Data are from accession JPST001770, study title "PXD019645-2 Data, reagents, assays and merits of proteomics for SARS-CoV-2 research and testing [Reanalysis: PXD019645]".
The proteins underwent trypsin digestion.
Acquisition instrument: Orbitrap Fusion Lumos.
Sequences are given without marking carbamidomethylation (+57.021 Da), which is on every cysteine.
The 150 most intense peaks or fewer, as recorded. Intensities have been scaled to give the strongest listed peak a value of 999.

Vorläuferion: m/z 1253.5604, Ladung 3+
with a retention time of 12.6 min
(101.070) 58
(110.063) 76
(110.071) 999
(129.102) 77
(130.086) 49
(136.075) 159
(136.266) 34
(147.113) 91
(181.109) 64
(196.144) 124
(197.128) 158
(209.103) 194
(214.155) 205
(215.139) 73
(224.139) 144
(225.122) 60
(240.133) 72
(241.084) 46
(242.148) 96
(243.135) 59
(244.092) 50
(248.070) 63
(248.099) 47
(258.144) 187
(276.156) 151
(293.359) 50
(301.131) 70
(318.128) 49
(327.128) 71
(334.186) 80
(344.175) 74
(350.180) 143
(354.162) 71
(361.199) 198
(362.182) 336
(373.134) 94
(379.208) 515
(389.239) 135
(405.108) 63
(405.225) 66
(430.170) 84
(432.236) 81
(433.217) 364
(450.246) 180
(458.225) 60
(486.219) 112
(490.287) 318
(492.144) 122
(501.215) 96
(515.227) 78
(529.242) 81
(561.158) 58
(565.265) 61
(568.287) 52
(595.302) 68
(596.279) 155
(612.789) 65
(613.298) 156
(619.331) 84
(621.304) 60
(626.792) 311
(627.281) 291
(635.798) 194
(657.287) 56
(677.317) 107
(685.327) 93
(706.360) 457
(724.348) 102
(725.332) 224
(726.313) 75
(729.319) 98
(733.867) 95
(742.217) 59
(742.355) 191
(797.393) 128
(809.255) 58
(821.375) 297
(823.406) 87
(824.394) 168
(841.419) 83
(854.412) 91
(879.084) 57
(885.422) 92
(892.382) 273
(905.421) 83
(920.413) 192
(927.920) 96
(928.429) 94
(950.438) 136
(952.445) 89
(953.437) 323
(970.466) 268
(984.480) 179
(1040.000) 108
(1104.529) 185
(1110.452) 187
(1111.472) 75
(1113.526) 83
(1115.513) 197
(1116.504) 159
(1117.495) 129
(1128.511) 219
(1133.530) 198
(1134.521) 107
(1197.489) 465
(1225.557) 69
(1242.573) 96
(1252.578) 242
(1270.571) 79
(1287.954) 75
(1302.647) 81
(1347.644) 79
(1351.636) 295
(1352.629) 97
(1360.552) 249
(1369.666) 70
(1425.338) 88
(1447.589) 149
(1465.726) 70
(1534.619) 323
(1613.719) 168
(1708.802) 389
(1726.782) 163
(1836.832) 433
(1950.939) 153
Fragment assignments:
| m/z | ion |
|---|---|
| 147.113 | y1 +K |
| 276.156 | y2 +E |
| 389.239 | y3 +L |
| 490.287 | y4 +T |
| 619.331 | y5 +E |
| 706.360 | y6 +S |
| 821.375 | y7 +D |
| 950.438 | y8 +E |
| 1110.452 | y9 +C |
| 1197.489 | y10 +S |
| 1360.552 | y11 +Y |
| 1447.589 | y12 +S |
| 1534.619 | y13 +S |
| 242.148 | b2 +QL |
| 379.208 | b3 +H |
| 450.246 | b4 +A |
| 613.298 | b5 +Y |
| 742.355 | b6 +E |
| 841.419 | b7 +V |
| 970.466 | b8 +E |
| 1133.530 | b9 +Y |
| 1270.571 | b10 +H |
| 635.798 | b10 2+ |
| 1369.666 | b11 +V |
| 685.327 | b11 2+ |
| 927.920 | b15 2+ |
| 984.480 | b16 2+ +L |
| 129.102 | y1-H2O |
| 130.086 | y1-NH3 |
| 258.144 | y2-H2O |
| 224.139 | b2-H2O |
| 225.122 | b2-NH3 |
| 361.199 | b3-H2O |
| 362.182 | b3-NH3 |
| 432.236 | b4-H2O |
| 433.217 | b4-NH3 |
| 595.302 | b5-H2O |
| 596.279 | b5-NH3 |
| 724.348 | b6-H2O |
| 725.332 | b6-NH3 |
| 823.406 | b7-H2O |
| 824.394 | b7-NH3 |
| 952.445 | b8-H2O |
| 953.437 | b8-NH3 |
| 1115.513 | b9-H2O |
| 626.792 | b10-H2O 2+ |
| 627.281 | b10-NH3 2+ |
| 1351.636 | b11-H2O |
| 1465.726 | b12-NH3 |
| 797.393 | b13-NH3 2+ |
| 1708.802 | b14-NH3 |
| 854.412 | b14-H2O 2+ |
| 1836.832 | b15-H2O |
| 1950.939 | b16-NH3 |
| 1040.000 | b17-NH3 2+ |
| 1104.529 | b18-NH3 2+ |
| 101.070 | a1 |
| 214.155 | a2 |
| 181.109 | internal-HA-CO |
| 197.128 | internal-TL-H2O |
| 209.103 | internal-HA |
| 215.139 | internal-TL |
| 243.135 | internal-EL |
| 244.092 | internal-QD |
| 248.070 | internal-SC |
| 301.131 | internal-YH |
| 318.128 | internal-SET |
| 373.134 | internal-QDE |
| 405.108 | internal-CED |
| 430.170 | internal-EYH |
| 458.225 | internal-LQES |
| 486.219 | internal-LQDE |
| 529.242 | internal-VEYH |
| 110.071 | immonium H |
| 136.075 | immonium Y |
| 928.429 | b15 2+ iso1 |
| 1352.629 | b11-H2O iso1 |
Best match: QLHAYEVEYHVLQDELQESSYSCEDSETLEK - 99%
Modified residues: only the fixed ones
Formula: C161H240N40O62S
Theoretical neutral mass: 3757.6577 Da
Precursor error: +0.4 ppm
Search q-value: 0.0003
Observed mass: 3757.659 Da
Order taken from the database: Q1-L2, L12-E15, Q17-E18